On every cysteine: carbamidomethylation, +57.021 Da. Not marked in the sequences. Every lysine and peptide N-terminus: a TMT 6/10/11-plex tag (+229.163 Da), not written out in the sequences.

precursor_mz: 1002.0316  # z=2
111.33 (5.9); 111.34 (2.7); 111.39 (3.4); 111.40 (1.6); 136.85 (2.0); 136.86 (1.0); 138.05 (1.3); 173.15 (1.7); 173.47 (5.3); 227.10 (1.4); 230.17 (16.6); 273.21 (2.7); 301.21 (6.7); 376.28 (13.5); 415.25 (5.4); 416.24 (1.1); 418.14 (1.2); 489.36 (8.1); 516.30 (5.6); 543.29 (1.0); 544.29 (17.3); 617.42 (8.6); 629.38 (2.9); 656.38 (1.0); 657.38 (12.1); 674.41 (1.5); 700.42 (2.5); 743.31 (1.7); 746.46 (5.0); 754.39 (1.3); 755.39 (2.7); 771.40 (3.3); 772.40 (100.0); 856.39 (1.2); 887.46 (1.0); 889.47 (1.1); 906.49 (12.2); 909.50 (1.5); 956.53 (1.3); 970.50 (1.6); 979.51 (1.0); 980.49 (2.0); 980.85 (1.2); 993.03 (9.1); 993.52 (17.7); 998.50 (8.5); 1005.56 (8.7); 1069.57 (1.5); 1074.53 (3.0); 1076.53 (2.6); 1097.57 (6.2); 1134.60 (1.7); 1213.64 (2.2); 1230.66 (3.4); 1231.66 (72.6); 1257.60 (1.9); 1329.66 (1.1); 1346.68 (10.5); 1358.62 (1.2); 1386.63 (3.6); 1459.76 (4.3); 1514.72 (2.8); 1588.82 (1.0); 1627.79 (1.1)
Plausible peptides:
- ANELDPEVCEQLK - 0.99
Modifications: only the fixed ones
Molecular formula: C80[13C]8H145N19[15N]2O29S
Precursor mass error: +2.0 ppm
Backbone bonds with an ion: 12 of 12
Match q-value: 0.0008
Species: Chlamydomonas reinhardtii
Neutral mass: 2002.049 Da
Residues the ladder does not order: none
Peaks accounted for: 227.10 int PE, 230.17 cleaved tag, 273.21 a1, 301.21 b1, 376.28 y1, 415.25 b2, 418.14 int CEQ, 489.36 y2, 516.30 a3, 544.29 b3, 617.42 y3, 629.38 a4, 657.38 b4, 746.46 y4, 754.39 b5-H2O, 755.39 b5-NH3, 772.40 b5, 889.47 y5-NH3, 906.49 y5, 970.50 a7, 980.49 b7-H2O, 993.03 parent-H2O^2, 993.52 parent-NH3^2, 998.50 b7, 1005.56 y6, 1069.57 a8, 1097.57 b8, 1134.60 y7, 1213.64 y8-H2O, 1231.66 y8, 1257.60 b9, 1329.66 y9-NH3, 1346.68 y9, 1386.63 b10, 1459.76 y10, 1588.82 y11, 1627.79 b12

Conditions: The biological material was derived from Chlamydomonas reinhardtii. Conditions of this sample: material: extracellular vesicles from culture medium. Protein cleavage by trypsin. Measured on Orbitrap Fusion (HCD).